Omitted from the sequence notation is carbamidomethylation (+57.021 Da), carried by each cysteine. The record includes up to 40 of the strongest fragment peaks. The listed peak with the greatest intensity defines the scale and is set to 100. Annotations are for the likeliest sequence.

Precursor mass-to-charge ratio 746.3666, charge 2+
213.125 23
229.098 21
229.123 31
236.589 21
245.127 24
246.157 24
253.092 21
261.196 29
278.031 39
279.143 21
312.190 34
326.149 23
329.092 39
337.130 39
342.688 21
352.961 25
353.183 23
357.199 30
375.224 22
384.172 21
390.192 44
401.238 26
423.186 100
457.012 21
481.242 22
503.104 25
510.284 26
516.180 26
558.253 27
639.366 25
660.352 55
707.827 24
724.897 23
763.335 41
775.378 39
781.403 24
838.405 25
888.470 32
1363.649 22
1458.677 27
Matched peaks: 375.224 is y3, 423.186 is b4-H2O, 660.352 is y6, 775.378 is y7, 888.470 is y8, 1363.649 is y12-NH3
Proposed peptide: [Gln->pyro-Glu]-QLDTYLDGIDDLK, 0.90
Modifications: cyclisation to pyroglutamate on the N-terminus
Precursor error: +3.1 ppm
Share of listed intensity explained: 23%
Protein: Mitochondrial COX1 translation regulator PET309 (PET309, P32522)
Protein positions: 896-908
Taxon: Saccharomyces cerevisiae
Order not fixed by the main ion series: Q1-Y5, G8-D10, D11-K13

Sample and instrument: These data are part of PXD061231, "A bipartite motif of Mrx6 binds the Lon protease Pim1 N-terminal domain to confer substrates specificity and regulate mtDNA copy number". Sample: Saccharomyces cerevisiae. Recorded for this sample: material: mitochondria. The digesting enzyme was trypsin. Spectra from impact II. Fragment m/z values are singly charged equivalents where a charge could be assigned, and as recorded otherwise.